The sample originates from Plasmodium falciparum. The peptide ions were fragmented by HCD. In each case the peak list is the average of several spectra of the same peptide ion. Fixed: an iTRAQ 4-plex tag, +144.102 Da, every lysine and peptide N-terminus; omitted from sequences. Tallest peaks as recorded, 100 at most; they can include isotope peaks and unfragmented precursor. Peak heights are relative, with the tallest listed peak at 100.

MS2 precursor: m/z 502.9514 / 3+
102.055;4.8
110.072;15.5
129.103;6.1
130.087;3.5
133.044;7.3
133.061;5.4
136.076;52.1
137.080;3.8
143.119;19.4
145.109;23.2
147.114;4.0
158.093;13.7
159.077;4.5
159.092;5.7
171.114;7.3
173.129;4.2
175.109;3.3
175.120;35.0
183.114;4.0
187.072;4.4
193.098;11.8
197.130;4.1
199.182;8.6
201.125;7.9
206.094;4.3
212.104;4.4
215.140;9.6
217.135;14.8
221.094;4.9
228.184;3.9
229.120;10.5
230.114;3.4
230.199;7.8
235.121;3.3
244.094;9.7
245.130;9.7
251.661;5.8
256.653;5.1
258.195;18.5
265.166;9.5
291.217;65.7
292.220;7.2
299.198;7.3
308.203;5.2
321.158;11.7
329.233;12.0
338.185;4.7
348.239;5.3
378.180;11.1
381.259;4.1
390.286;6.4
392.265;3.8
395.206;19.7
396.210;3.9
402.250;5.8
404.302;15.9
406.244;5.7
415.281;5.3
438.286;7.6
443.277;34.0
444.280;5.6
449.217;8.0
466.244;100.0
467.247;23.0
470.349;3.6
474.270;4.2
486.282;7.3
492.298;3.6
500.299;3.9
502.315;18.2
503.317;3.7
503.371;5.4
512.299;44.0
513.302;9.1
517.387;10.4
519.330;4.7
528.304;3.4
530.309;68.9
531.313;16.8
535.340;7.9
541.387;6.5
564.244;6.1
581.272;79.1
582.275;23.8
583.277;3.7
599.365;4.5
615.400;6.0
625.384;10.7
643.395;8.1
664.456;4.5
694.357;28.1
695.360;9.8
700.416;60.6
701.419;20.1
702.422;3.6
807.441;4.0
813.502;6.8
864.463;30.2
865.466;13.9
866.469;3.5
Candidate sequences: {"LANSIGLIDAGYR": "99%"}
Mods: only the fixed ones
Share of listed intensity explained: 73%
Backbone bonds with an ion: 12 of 12
Order not shown by the fragments: none
Labelled peaks:
175.120	y1
338.185	y2
395.206	y3
466.244	y4
581.272	y5
694.357	y6
807.441	y7
864.463	y8
258.195	b1
329.233	b2
443.277	b3
530.309	b4
643.395	b5
700.416	b6
813.502	b7
158.093	y1-NH3
321.158	y2-NH3
378.180	y3-NH3
449.217	y4-NH3
564.244	y5-NH3
512.299	b4-H2O
625.384	b5-H2O
230.199	a1
415.281	a3
502.315	a4
615.400	a5
143.119	internal IG-CO
159.077	internal DA-CO
171.114	internal IG
173.129	internal SI-CO
183.114	internal SI-H2O
187.072	internal DA
193.098	internal GY-CO
201.125	internal SI
221.094	internal GY
229.120	internal ID
244.094	internal DAG
136.076	immonium Y
145.109	intact tag
137.080	immonium Y 13C
396.210	y3 13C
444.280	b3 13C
467.247	y4 13C
503.317	a4 13C
513.302	b4-H2O 13C
531.313	b4 13C
582.275	y5 13C
583.277	y5 13C2
695.360	y6 13C
701.419	b6 13C
702.422	b6 13C2
865.466	y8 13C
866.469	y8 13C2